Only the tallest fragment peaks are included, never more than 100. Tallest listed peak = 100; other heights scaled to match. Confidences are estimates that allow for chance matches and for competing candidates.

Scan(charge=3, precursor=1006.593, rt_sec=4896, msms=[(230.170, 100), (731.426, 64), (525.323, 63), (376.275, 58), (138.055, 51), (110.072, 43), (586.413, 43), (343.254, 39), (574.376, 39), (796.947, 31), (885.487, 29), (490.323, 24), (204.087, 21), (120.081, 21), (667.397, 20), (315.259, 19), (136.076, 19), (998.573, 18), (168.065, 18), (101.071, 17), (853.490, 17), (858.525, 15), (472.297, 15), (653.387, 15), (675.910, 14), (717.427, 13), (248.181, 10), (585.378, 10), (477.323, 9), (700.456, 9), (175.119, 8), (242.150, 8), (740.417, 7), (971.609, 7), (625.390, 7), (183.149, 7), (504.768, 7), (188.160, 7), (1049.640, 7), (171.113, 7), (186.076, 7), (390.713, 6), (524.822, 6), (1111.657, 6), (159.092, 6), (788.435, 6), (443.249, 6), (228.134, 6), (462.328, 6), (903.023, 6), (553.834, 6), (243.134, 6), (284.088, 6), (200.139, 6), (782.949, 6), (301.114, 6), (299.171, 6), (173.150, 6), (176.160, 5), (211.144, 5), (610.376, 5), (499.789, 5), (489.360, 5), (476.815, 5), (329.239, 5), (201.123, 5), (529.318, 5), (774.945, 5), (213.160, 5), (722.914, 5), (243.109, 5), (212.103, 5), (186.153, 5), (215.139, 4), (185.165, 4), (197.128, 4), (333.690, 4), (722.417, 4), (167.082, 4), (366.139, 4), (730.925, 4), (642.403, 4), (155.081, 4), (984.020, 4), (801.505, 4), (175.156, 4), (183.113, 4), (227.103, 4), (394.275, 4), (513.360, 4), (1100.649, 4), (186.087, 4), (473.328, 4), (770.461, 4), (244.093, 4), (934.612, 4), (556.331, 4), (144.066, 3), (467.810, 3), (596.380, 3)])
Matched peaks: cleaved tag (230.170); b9++ (731.426); b5++ (525.323); y1 (376.275); y3 (586.413); b10++ (796.947); imm. F (120.081); b8++ (667.397); imm. Q (101.071); b11++ (853.490); y6 (858.525); y4 (700.456); y7 (971.609); b5 (1049.640); b10-NH3++ (788.435); b12++ (903.023); b6++ (553.834); b7++ (610.376); y2 (489.360); b9-NH3++ (722.914); b9-H2O++ (722.417); y5 (801.505); b3++ (394.275); y8 (1100.649); y12-NH3++ (770.461); b4 (934.612); b4++ (467.810)
Best candidate: (+229.16)-K(+229.16)VTFN(+0.98)GLNQMIVIELGTNPLK(+229.16), 99%
Formula: C129[13C]12H236N29[15N]3O37S
Share of listed intensity explained: 43%
Cleavages seen: 18 of 20
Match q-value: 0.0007
Species: Homo sapiens
Residues the ladder does not order: K1-T3

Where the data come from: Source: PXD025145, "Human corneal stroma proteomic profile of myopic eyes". The biological material was derived from Homo sapiens. The sample: run type: fraction series; material: corneal stroma tissue (surgical lenticule); clinical group: myopia; tmt channels: low myopia (3 pools) and high myopia (3 pools); fraction: fraction 14. Protease: trypsin. Acquisition: HCD on Q Exactive.